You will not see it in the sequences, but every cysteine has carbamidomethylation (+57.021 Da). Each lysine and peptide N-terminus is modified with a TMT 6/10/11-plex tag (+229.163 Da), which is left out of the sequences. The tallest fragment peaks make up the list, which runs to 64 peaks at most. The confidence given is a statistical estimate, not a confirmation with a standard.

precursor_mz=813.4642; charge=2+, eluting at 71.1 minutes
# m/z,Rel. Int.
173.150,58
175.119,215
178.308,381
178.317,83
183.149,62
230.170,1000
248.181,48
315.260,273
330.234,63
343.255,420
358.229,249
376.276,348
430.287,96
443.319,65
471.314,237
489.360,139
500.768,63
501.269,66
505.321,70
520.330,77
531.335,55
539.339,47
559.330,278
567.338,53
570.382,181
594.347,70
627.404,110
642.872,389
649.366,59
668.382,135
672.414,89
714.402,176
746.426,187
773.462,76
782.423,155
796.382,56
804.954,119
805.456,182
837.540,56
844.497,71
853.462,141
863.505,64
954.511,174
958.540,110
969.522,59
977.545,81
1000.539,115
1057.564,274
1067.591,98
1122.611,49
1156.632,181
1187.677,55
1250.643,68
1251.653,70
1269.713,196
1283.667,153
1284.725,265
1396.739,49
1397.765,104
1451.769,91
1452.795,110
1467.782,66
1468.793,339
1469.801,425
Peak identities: 230.170: cleaved tag | 343.255: b1 | 376.276: y1 | 559.330: b3 | 315.260: a1 | 805.456: parent-17^2+ 13C | 954.511: y6 | 782.423: y4 | 1283.667: y9 | 853.462: y5 | 668.382: y3 | 804.954: parent-17^2+ | 958.540: b7 | 1067.591: y7 | 430.287: b2 | 672.414: b4 | 773.462: b5 | 844.497: b6 | 505.321: y2 | 1251.653: b9 13C | 1250.643: b9 | 531.335: a3
Peptide call: LSELTANYEK, probability 99%
Chemical formula: C67[13C]8H122N14[15N]2O23
Calculated mass: 1624.9078 Da
Precursor mass error: +3.7 ppm
Matched intensity: 42%
Backbone bonds with an ion: 9 of 9
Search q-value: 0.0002
Neutral mass: 1624.914 Da
Order taken from the database: none

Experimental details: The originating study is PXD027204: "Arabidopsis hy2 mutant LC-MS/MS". The biological material was derived from Arabidopsis thaliana. The sample: strain: Col-4; material: seedlings; genotype: wild type; medium: half-strength Murashige and Skoog, 1% sucrose, agar; fraction: 5. Digestion: trypsin. Fragment spectra were generated by HCD and measured on Orbitrap Fusion Lumos.